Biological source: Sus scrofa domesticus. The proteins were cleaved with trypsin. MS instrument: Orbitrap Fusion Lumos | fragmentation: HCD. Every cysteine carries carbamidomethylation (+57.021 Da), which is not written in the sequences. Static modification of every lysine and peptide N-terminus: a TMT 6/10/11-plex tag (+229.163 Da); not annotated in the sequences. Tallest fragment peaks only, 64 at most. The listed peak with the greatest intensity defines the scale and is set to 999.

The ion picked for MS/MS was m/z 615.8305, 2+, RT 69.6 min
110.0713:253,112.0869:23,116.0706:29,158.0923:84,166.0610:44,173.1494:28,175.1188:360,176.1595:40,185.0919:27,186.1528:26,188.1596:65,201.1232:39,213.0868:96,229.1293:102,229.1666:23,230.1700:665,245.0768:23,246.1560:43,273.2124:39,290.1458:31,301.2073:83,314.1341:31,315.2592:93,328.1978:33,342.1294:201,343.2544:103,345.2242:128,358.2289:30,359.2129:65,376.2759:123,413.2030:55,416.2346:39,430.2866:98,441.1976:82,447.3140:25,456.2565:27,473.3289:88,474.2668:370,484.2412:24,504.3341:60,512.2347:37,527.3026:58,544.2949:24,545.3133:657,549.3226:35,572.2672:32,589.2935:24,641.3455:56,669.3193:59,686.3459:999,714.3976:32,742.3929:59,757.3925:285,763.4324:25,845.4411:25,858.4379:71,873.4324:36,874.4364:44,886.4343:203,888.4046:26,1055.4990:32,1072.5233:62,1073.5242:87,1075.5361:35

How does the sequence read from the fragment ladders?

The 2+ precursor at m/z 615.8305 corresponds to a neutral mass of 1229.646 Da.

The y series goes from the C-terminus, and its starting value is water plus a proton (19.018):
y1 175.1188: +156.1010 = R
y2 246.1560: +71.0372 = A
y3 345.2242: +99.0682 = V
y4 474.2668: +129.0426 = E
y5 589.2935: +115.0267 = D
y6 686.3459: +97.0524 = P
y8 888.4046: +202.0587 = a gap (could be A + M, or D + S, in either order)
Delta (MH+ - last y): 342.25 = L/I with the terminal +229.16

b series (read from the N-terminus; start 1.007, a proton):
b1 343.2544: +342.2471 = L/I with the terminal +229.16
b2 430.2866: +87.0322 = S
b3 545.3133: +115.0267 = D
b5 757.3925: +212.0792 = a gap (could be D + P, in either order)
b6 886.4343: +129.0418 = E
Taking water and the last b ion from MH+ leaves 326.21 = a gap, left open

Assigned peptide LSDPDEVAR, theoretical mass 1229.645 Da. Telling L from I takes more than these masses.

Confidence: high
Fragment matches: 112.0869 [imm(R-NH3)]; 158.0923 [y1-NH3+]; 175.1188 [y1+]; 185.0919 [internal DP-CO]; 213.0868 [internal DP]; 229.1293 [y2-NH3+]; 230.1700 [tag ion]; 245.0768 [internal DE]; 246.1560 [y2+]; 315.2592 [a1+]; 328.1978 [y3-NH3+]; 342.1294 [internal PDE]; 343.2544 [b1+]; 345.2242 [y3+]; 430.2866 [b2+]; 441.1976 [internal PDEV]; 456.2565 [y4-H2O+]; 474.2668 [y4+]; 512.2347 [internal PDEVA]; 527.3026 [b3-H2O+]; 545.3133 [b3+]; 572.2672 [y5-NH3+]; 589.2935 [y5+]; 669.3193 [y6-NH3+]; 686.3459 [y6+]; 757.3925 [b5+]; 858.4379 [a6+]; 886.4343 [b6+]; 888.4046 [y8+]
Likely interfering peptide: APENTMHAMQQK [z=3] - 376.2759 [y1+]; 504.3341 [y2+]; 641.3455 [b4+]; 742.3929 [b5+]; 763.4324 [y4+]; 873.4324 [b6+]